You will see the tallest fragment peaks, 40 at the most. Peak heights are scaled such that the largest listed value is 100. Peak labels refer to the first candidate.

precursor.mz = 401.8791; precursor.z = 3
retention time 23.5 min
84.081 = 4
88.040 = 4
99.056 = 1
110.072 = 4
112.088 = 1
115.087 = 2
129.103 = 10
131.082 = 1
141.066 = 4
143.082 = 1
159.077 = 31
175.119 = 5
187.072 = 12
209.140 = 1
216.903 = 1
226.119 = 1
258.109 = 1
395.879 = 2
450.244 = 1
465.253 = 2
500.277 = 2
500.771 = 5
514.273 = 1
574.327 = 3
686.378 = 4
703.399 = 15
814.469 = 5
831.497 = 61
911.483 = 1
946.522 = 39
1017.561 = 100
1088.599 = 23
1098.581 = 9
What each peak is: y1 +R = 175.119, y4 +GFA = 450.244, y6 +PR = 703.399, y7 +K = 831.497, y8 +D = 946.522, y9 +A = 1017.561, y10 +A = 1088.599, b2 +DA = 187.072, b3 +A = 258.109, y6-NH3 = 686.378, y7-NH3 = 814.469, y8-NH3++ = 465.253, y9-H2O++ = 500.277, y9-NH3++ = 500.771, a1 = 88.040, a2 = 159.077, precursor-H2O+++ = 395.879, int(AA-CO) = 115.087, int(AA) = 143.082, K-NH3 immonium = 84.081, R-NH3 immonium = 112.088
Top hit: DAADKPRGFAR (99%)
Modified residues: none; Elemental formula: C51H82N18O16; Mass error: -0.1 ppm; Share of listed intensity explained: 89%; Cleavages seen: 7 of 10; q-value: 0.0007; Protein's organism: Homo sapiens; Precursor neutral mass: 1202.615 Da; Order not shown by the fragments: P6-R7, G8-A10

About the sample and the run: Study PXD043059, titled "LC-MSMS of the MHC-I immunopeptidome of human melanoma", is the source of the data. Species: Homo sapiens. Experimental condition: extract: MHC class I immunoprecipitated peptides. A protease was not used on the sample before the peptides were measured. Data were collected on orbitrap.